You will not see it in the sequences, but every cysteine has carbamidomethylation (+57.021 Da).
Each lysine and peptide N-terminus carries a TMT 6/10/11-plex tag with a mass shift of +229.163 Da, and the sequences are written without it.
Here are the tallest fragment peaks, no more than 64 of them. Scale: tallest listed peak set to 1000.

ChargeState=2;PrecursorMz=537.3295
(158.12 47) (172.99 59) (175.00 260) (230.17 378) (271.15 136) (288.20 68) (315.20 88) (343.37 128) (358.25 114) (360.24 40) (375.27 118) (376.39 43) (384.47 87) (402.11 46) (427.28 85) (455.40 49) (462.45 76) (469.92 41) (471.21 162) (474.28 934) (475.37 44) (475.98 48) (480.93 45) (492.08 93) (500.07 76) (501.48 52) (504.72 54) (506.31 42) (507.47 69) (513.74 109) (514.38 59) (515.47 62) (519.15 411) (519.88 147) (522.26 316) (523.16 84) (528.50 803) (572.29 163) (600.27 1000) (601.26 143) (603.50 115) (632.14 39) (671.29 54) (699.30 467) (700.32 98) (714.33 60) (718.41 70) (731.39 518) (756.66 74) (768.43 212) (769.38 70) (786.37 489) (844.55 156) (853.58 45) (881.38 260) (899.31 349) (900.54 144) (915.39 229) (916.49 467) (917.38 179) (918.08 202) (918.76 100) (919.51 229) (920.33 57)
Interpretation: LQEVSLR [almost certain]
Modified residues: only the fixed ones
Molecular formula: C44[13C]4H85N12[15N]O14
Calculated mass: 1072.6443 Da
Bonds covered: 6 of 6
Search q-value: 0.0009
Marked peaks: [(175.00, "y1"), (271.15, "y2-NH3"), (288.20, "y2"), (315.20, "a1"), (375.27, "y3"), (376.39, "y3 iso1"), (471.21, "b2"), (474.28, "y4"), (475.37, "y4 iso1"), (528.50, "prec-H2O^2"), (572.29, "a3"), (600.27, "b3"), (601.26, "b3 iso1"), (699.30, "b4"), (700.32, "b4 iso1"), (714.33, "y6-NH3"), (731.39, "y6"), (768.43, "b5-H2O"), (786.37, "b5"), (881.38, "b6-H2O"), (899.31, "b6")]

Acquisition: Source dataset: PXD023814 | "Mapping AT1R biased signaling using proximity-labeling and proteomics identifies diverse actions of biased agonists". The sample originates from Homo sapiens. Sample details: material: cells (streptavidin-enriched proximity-labeled proteins); genotype: doxycycline-inducible AT1R-APEX overexpression; extract: biotin-streptavidin enrichment; method: TMT multiplexed labeling, Orbitrap. Cleaved with trypsin. The technique used to fragment the peptides was CID. Fragment tolerance: 0.5 m/z.